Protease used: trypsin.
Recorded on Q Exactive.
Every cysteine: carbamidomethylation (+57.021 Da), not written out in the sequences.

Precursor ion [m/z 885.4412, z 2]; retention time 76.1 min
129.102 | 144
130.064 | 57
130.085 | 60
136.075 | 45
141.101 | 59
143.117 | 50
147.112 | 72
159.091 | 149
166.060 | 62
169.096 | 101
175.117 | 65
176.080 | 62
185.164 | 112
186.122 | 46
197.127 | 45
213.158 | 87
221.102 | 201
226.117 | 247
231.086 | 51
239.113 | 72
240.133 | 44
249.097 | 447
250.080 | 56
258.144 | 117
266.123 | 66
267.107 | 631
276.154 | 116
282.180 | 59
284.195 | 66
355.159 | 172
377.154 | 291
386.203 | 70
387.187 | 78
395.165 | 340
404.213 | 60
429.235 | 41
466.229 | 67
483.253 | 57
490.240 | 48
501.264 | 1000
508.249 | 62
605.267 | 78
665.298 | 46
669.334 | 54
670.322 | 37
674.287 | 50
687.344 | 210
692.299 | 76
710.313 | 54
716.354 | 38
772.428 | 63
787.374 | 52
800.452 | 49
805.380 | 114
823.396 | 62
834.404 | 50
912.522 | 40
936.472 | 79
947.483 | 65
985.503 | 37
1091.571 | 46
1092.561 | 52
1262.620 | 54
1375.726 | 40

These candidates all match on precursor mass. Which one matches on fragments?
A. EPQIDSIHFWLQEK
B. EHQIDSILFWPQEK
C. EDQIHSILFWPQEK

B, namely EHQIDSILFWPQEK. How many b and y ions does each candidate match? 4 for A, 15 for B and 10 for C.

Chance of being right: 99%
Fragment matches: 129.102 is y1-H2O, 130.085 is y1-NH3, 147.112 is y1, 159.091 is immonium W, 226.117 is internal-PQ, 239.113 is a2, 249.097 is b2-H2O, 258.144 is y2-H2O, 266.123 is internal-HQ, 267.107 is b2, 276.154 is y2, 355.159 is internal-PQE, 377.154 is b3-H2O, 386.203 is y3-H2O, 387.187 is y3-NH3, 395.165 is b3, 404.213 is y3, 429.235 is internal-IDSI, 483.253 is y4-H2O, 490.240 is b4-H2O, 501.264 is y4, 508.249 is b4, 605.267 is b5-H2O, 669.334 is y5-H2O, 670.322 is y5-NH3, 687.344 is y5, 692.299 is b6-H2O, 710.313 is b6, 805.380 is b7-H2O, 823.396 is b7, 834.404 is y6, 936.472 is b8, 947.483 is y7, 1262.620 is y10, 1375.726 is y11